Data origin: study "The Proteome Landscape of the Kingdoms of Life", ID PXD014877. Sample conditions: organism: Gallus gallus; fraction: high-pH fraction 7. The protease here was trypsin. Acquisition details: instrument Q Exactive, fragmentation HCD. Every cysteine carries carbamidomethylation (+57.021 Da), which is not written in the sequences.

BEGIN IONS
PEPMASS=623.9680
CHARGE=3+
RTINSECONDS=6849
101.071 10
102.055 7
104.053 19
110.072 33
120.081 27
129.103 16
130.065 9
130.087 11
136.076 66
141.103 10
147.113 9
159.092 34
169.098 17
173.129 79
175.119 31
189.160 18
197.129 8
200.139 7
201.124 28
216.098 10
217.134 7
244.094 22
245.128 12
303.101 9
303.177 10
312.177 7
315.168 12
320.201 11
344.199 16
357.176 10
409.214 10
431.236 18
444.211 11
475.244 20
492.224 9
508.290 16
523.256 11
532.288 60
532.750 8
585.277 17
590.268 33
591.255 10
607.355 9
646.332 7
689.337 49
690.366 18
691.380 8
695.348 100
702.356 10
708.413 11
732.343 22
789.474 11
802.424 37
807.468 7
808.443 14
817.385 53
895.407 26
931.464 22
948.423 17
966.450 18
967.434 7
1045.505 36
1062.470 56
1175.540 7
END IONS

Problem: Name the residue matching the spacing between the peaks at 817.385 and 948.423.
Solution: The residue matching the gap of 131.038 is methionine (M), residue mass 131.040.

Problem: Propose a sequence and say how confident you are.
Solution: N[Deamidated]GYRPLDMNIYTQQR
Chance of being right: 98%

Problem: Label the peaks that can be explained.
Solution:
- imm Q, 101.07
- imm M, 104.05
- imm Y, 136.08
- y1, 175.12
- y2, 303.18
- y3, 431.24
- b4, 492.22
- y4, 532.29
- y5, 695.35
- b6, 702.36
- y6, 808.44
- b7, 817.39
- b8, 948.42
- b9, 1062.47
- b10, 1175.54

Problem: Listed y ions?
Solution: y1, y2, y3, y4, y5 and y6.

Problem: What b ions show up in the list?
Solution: b4, b6, b7, b8, b9 and b10.

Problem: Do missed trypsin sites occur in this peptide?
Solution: Missed sites: 0.